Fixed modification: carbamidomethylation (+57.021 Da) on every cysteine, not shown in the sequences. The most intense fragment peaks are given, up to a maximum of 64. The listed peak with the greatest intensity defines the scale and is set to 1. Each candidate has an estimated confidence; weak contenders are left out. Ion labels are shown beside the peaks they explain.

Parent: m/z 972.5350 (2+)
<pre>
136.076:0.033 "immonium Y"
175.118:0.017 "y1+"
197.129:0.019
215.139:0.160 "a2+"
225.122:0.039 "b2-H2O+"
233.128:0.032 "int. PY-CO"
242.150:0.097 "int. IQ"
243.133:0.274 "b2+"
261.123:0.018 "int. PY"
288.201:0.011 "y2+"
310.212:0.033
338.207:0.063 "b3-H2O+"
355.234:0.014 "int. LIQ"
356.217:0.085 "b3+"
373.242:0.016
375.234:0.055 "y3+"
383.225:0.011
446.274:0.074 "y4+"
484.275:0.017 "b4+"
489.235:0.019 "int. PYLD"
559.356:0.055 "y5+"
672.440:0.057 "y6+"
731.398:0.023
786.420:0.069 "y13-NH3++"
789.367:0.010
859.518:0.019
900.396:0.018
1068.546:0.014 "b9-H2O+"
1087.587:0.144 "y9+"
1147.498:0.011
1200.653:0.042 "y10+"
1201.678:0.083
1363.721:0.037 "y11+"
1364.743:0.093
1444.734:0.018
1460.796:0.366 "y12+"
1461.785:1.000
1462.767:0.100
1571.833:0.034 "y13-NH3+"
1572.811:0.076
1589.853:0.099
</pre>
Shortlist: {"ELIQPYLDNWLLASLR": "firm"}
Molecular formula: C91H142N22O25 | Calculated monoisotopic mass: 1943.0516 Da | Mass error: +2.0 ppm | Cleavages seen: 12 of 15 | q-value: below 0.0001 | Protein: Alpha-galactosidase (SMACR_05810, A0A8S8ZLT1) | Protein positions: 509-524 | Species: Sordaria macrospora | Measured neutral mass: 1943.055 Da

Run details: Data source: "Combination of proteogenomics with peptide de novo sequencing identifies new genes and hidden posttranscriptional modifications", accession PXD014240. Organism: Sordaria macrospora. Sample conditions: strain: R19027 (wild type); genotype: wild type; genome: PRJNA391581; material: mycelium; time: 7 days; medium: BMM liquid medium; method: trypsin digestion, pH 8. Protease for the digest: trypsin.